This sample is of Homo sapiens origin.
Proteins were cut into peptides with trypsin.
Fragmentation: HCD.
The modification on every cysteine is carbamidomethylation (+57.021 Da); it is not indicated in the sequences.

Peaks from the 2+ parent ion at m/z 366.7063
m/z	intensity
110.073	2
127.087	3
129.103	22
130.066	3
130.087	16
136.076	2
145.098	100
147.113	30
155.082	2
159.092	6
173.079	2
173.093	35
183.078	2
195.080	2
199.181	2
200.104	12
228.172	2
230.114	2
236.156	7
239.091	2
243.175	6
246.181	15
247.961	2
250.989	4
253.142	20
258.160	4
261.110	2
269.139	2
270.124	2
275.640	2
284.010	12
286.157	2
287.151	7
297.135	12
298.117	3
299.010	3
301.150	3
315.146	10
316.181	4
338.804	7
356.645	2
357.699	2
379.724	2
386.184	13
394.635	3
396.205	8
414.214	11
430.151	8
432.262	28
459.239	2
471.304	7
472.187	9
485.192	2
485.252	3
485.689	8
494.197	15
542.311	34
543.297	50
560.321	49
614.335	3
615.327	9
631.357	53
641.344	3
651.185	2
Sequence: TAQWVK
Chance of being right: 0.98
Theoretical neutral mass: 731.3966 Da; Bond coverage: 5 of 5; Species: Homo sapiens; Precursor neutral mass: 731.398 Da; Order taken from the database: none
Assignments: 129.103: y1-H2O; 130.087: y1-NH3; 145.098: a2; 147.113: y1; 155.082: b2-H2O; 159.092: immonium W; 173.093: b2; 200.104: internal AQ; 228.172: y2-H2O; 246.181: y2; 258.160: internal WV-CO; 286.157: internal WV; 287.151: internal QW-CO; 301.150: b3; 315.146: internal QW; 316.181: y5(2+); 357.699: precursor-H2O(2+); 386.184: internal AQW; 414.214: internal QWV; 432.262: y3; 485.252: internal AQWV; 542.311: y4-H2O; 543.297: y4-NH3; 560.321: y4; 614.335: y5-NH3; 631.357: y5